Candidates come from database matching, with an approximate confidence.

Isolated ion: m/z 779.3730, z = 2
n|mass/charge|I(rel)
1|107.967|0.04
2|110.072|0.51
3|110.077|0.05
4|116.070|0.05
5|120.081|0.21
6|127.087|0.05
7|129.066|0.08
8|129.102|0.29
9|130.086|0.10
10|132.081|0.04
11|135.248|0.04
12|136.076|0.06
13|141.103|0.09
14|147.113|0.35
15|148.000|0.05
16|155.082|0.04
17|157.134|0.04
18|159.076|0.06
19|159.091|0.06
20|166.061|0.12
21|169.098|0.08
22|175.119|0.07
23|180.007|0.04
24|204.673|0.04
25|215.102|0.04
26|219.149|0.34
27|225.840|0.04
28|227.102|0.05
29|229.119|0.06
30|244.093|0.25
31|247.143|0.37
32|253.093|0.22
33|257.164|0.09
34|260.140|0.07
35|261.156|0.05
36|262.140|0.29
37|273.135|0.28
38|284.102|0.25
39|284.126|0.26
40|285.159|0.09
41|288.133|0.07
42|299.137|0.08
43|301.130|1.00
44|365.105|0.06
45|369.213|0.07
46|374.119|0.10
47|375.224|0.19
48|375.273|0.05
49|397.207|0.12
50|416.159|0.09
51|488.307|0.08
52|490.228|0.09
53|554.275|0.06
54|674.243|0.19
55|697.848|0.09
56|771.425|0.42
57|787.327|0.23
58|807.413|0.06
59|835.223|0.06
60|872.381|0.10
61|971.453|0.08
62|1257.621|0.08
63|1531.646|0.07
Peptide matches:
#1 YHDEEIPADLLDK [high, 99%]
Mods: none; Error: -2.8 ppm; Cleavages seen: 9 of 12; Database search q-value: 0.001; Precursor neutral mass: 1556.731 Da; Order taken from the database: P7-D9
Fragment annotation:
imm(H) 110.07
y1-H2O 129.10
y1-NH3 130.09
imm(Y) 136.08
int(PA-CO) 141.10
y1 147.11
int(PA) 169.10
int(DL) 229.12
int(HD) 253.09
y2 262.14
a2 273.14
int(PAD) 284.13
b2 301.13
int(DEE) 374.12
y3 375.22
int(IPAD) 397.21
b3 416.16
y4 488.31
b5 674.24
y12++ 697.85
y7 771.43
b6 787.33
y11 1257.62

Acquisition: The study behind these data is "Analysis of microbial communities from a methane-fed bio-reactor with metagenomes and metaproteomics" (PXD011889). Conditions of this sample: organism: bioreactor microbial community (Methylocystis, Pseudoxanthomonas, Meiothermus); treatment: methane with selenate as electron acceptor. Proteins were subjected to digestion with trypsin. How were the spectra acquired? On Q Exactive Plus, using HCD.